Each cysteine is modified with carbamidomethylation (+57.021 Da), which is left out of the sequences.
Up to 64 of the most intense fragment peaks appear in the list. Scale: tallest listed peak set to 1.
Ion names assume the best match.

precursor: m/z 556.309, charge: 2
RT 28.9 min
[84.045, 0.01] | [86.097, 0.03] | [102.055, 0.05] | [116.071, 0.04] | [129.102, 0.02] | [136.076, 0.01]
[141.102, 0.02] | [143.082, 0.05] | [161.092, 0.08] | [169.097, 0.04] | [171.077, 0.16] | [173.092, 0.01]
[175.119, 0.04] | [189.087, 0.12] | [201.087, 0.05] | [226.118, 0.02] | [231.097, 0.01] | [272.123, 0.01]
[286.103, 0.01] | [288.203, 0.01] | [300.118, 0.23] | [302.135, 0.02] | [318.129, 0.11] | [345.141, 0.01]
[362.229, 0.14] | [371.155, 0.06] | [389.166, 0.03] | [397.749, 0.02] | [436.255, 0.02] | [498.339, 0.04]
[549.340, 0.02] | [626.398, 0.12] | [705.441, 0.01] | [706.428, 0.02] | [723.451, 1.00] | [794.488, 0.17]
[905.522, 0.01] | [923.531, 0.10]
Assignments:
175.119,y1 +R
288.203,y2 +I
498.339,y4 +PI
626.398,y6 +AG
723.451,y7 +P
362.229,y7(2+)
794.488,y8 +A
397.749,y8(2+)
923.531,y9 +E
189.087,b2 +ST
318.129,b3 +E
389.166,b4 +A
706.428,y7-NH3
905.522,y9-H2O
171.077,b2-H2O
300.118,b3-H2O
371.155,b4-H2O
161.092,a2
141.102,int AP-CO
169.097,int AP
173.092,int EA-CO
201.087,int EA
226.118,int PAG
231.097,int TE
302.135,int TEA
436.255,int PAGPI
549.340,int PAGPII
84.045,imm E-H2O
86.097,imm L/I
102.055,imm E
Rank 1: STEAPAGPIIR 0.99
Matched intensity: 94%
Bond coverage: 7 of 10
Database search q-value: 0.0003
Source protein: Uncharacterized protein (SMACR_05937, A0A8S8ZE80)
Residues: 27-37
Species: Sordaria macrospora
Neutral mass: 1110.603 Da
Stretches of unproven order: S1-T2, A6-G7, P8-I9

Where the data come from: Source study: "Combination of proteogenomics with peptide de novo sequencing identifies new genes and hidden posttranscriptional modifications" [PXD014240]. Sample: Sordaria macrospora. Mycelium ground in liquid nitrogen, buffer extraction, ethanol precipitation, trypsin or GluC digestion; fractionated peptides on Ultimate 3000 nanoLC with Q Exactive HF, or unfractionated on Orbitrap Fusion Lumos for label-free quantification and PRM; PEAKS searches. Sample details: strain: R19027 (wild type); genotype: wild type; genome: PRJNA391581; material: mycelium; time: 7 days; medium: BMM liquid medium; method: trypsin digestion, pH 8. Cleavage enzyme: trypsin.